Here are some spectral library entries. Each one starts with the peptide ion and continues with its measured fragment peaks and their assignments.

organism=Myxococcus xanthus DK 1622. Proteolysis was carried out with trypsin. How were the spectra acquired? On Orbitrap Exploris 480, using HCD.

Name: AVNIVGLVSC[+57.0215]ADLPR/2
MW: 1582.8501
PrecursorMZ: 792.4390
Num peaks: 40
255.144 3 y2-NH3
270.180 3 internal IVG
272.172 21 y2
285.156 78 b3
327.203 9 internal VNI
353.219 4
355.196 3
370.245 24 a4
384.224 6 internal NIVG
385.256 16 y3
398.240 44 b4
414.272 3
452.287 5
455.262 2
469.315 5 a5
480.283 5 b5-NH3
497.309 11 b5
500.281 4 y4
537.302 4 b6-NH3
551.320 3
554.329 7 b6
568.347 4
571.323 5 y5
650.387 7 b7-NH3
667.414 9 b7
731.350 11 y6
766.484 3 b8
783.913 2 precursor-NH3++
818.382 49 y7
917.451 37 y8
954.559 3
994.478 4
995.481 9
1030.533 16 y9
1087.556 100 y10
1141.549 3
1142.547 10
1186.626 59 y11
1299.704 6 y12
1413.759 3 y13
Confidence: high

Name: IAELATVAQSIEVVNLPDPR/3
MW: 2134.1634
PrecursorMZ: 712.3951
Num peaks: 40
272.172 100 y2
313.187 3 internal VVN
314.171 15 b3
330.165 4 internal SIE
385.206 7
397.210 3 y7-NH3++
427.259 5 b4
483.767 4
484.253 22 y4
492.771 3
496.275 3
498.295 5 b5
529.265 3
540.310 4
567.316 4 y10-H2O++
581.331 7 b6-H2O
585.326 3
597.337 7 y5
599.344 5 b6
628.337 3
680.401 13 b7-H2O
698.421 6 b7
751.435 4 b8-H2O
769.455 4 b8
810.447 21 y7
857.376 3
859.439 6
859.929 12
897.507 3 b9
909.521 14 y8
966.529 7 b10-H2O
970.449 3
981.500 3
984.529 5 b10
1019.520 4
1021.545 3 y9-NH3
1038.556 21 y9
1151.659 3 y10
1226.666 6 b12
1238.676 5 y11
Confidence: very high

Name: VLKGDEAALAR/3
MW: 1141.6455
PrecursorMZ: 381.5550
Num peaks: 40
254.150 28
282.145 10
288.204 10
294.158 10
304.187 11
307.680 10
312.178 16
325.187 22
343.200 9
353.185 9
357.228 8
359.241 100 y3
392.687 20
411.247 43
425.262 16
428.252 12
430.197 11 internal KGDE
430.277 89 y4
441.219 12
457.245 12 y9-NH3++
465.753 34 y9++
470.312 35
482.284 10
483.221 8
501.229 15
501.317 19 y5
513.300 13 b5
515.273 10
522.296 22 y10++
529.308 9
543.367 11
548.286 9
554.310 22
576.280 9
642.346 29 b6
647.312 19
648.305 12
713.385 20 b7
784.404 16 y8-H2O
802.406 46 y8
Confidence: very high